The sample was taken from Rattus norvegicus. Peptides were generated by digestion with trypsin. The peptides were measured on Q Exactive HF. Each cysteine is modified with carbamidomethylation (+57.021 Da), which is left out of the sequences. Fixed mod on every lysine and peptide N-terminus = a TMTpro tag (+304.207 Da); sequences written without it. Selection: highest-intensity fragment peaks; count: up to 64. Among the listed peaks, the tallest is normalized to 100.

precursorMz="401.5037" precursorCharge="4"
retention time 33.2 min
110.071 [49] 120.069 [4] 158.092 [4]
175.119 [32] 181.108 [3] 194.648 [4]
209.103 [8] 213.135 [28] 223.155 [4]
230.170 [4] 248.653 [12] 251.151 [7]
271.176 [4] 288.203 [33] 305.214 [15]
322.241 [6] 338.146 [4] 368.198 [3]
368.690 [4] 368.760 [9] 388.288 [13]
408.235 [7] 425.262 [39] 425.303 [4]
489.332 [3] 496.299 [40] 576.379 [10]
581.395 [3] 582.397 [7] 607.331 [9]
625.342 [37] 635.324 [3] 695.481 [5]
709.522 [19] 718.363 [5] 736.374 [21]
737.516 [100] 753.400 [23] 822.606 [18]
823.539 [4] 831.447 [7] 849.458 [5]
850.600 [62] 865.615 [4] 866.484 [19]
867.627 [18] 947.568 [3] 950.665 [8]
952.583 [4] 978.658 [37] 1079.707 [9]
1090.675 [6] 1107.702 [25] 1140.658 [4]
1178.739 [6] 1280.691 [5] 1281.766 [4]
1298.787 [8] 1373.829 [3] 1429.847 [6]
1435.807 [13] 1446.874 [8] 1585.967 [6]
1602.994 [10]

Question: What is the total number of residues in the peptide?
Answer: The peptide is 8 residues long.

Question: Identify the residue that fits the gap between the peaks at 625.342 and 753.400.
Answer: Measured gap 128.058 versus residue mass 128.059: a match to glutamine (Q).

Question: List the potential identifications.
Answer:
1. KLQEAHLR: 99%

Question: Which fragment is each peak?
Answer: y1 = 175.119 | y2 = 288.203 | y3 = 425.262 | y3++ = 213.135 | y4 = 496.299 | y4++ = 248.653 | y5 = 625.342 | y6 = 753.400 | y7 = 866.484 | b1 = 737.516 | b2 = 850.600 | b3 = 978.658 | b4 = 1107.702 | b5 = 1178.739 | y1-NH3 = 158.092 | y2-NH3 = 271.176 | y3-NH3 = 408.235 | y5-H2O = 607.331 | y6-NH3 = 736.374 | y6-H2O++ = 368.198 | y6-NH3++ = 368.690 | y7-NH3 = 849.458 | b4-NH3 = 1090.675 | a1 = 709.522 | a2 = 822.606 | a3 = 950.665 | a4 = 1079.707 | prec = 1602.994 | int AH-CO = 181.108 | int AH = 209.103 | int HL-CO = 223.155 | int HL = 251.151 | int EAH = 338.146 | imm(H) = 110.071 | tag ion = 305.214